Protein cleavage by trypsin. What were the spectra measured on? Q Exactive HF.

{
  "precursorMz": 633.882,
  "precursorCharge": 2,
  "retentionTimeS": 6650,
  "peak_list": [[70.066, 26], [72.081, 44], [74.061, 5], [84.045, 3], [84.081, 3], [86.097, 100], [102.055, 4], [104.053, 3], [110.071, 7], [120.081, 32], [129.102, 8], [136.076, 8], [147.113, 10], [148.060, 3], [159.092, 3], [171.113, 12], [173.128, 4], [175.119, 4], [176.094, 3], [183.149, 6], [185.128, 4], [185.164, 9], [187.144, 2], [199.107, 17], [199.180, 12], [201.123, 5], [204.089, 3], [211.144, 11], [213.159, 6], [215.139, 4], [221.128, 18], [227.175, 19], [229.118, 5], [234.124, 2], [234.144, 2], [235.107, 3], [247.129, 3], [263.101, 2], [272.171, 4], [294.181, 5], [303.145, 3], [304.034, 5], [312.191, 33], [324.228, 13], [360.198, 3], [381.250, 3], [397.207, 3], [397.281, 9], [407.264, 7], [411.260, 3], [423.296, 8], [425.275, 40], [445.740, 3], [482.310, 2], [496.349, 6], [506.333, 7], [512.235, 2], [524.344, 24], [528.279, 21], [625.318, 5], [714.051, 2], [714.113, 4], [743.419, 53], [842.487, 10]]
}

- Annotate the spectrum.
  70.066 [P immonium]; 72.081 [V immonium]; 74.061 [a1]; 86.097 [L/I immonium]; 120.081 [F immonium]; 171.113 [a2]; 175.119 [y1]; 183.149 [int(PL-CO)]; 185.164 [int(LV-CO)]; 199.107 [b2]; 199.180 [int(LL-CO)]; 211.144 [int(PL)]; 213.159 [int(LV)]; 227.175 [int(LL)]; 272.171 [y2]; 294.181 [b3-H2O]; 312.191 [b3]; 324.228 [int(PLL)]; 397.281 [a4]; 407.264 [b4-H2O]; 423.296 [int(PLLV)]; 425.275 [b4]; 496.349 [a5]; 506.333 [b5-H2O]; 524.344 [b5]; 743.419 [y6]; 842.487 [y7]

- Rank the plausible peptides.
  TPLLVPLNFPR (99%)